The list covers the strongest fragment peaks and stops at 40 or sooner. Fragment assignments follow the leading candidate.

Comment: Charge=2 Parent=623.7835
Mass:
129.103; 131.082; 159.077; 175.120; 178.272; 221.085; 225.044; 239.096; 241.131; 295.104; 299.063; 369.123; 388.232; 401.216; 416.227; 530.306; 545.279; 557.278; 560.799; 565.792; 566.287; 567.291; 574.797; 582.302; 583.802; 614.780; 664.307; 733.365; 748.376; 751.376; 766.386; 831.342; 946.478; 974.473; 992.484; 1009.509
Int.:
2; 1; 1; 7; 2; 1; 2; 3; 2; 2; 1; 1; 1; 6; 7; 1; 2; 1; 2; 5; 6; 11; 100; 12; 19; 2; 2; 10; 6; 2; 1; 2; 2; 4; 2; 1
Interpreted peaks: no ion series assigned
Peptide: unidentified

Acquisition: Species in the dataset: Saccharomyces cerevisiae and Homo sapiens. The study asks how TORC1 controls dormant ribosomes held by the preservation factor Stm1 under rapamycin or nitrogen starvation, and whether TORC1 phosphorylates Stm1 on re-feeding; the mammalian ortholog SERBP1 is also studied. The sample: extract: phosphopeptides (Fe(III)-IMAC enrichment). Acquisition was done on Orbitrap Fusion Lumos.